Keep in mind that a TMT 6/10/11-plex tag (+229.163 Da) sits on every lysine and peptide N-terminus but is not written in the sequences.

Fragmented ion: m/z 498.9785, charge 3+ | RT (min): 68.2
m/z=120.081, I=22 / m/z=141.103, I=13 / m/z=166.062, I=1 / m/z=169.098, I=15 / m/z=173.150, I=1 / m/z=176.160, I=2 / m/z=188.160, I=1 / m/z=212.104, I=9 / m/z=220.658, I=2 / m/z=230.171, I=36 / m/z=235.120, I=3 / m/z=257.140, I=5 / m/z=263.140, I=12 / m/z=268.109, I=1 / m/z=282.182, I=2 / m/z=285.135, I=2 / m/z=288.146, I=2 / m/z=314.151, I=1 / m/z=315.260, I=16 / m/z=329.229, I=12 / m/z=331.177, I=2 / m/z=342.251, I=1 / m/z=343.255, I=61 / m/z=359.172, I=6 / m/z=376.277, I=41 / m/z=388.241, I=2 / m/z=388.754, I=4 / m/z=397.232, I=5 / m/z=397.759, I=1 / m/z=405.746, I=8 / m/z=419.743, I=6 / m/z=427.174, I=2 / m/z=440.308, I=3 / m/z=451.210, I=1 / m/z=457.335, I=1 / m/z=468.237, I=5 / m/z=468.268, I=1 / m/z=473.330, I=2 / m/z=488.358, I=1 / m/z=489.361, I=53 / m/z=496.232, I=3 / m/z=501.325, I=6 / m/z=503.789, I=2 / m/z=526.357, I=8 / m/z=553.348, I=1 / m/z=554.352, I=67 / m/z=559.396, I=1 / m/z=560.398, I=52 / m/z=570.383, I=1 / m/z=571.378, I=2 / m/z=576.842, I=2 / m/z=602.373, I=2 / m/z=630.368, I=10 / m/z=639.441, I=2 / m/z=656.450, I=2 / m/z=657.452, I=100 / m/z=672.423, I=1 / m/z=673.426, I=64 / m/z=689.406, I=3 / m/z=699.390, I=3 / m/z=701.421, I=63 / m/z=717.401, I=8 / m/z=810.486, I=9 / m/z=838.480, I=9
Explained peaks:
376.277: y1 +K
489.361: y2 +L
560.398: y3 +A
657.452: y4 +P
329.229: y4(2+)
397.759: y5(2+) +H
576.842: y8(2+) +PNF
343.255: b1 +L
440.308: b2 +P
554.352: b3 +N
701.421: b4 +F
838.480: b5 +H
419.743: b5(2+)
468.268: b6(2+) +P
503.789: b7(2+) +A
639.441: y4-H2O
315.260: a1
526.357: a3
673.426: a4
810.486: a5
141.103: internal PA-CO
169.098: internal PA
212.104: internal PN
235.120: internal HP
257.140: internal FH-CO
282.182: internal PAL
285.135: internal FH
359.172: internal PNF
496.232: internal PNFH
120.081: imm F
230.171: cleaved tag
Candidates:
1. LPNFHPALK (secure, 99%)
Modified residues: only the fixed ones
Precursor mass error: +0.8 ppm
Share of listed intensity explained: 87%
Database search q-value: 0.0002
Taxon: Drosophila melanogaster
Observed mass: 1493.914 Da

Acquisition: The specimen is from Drosophila melanogaster. For digestion, trypsin was used. The instrument was Orbitrap Fusion, and the fragmentation method was HCD.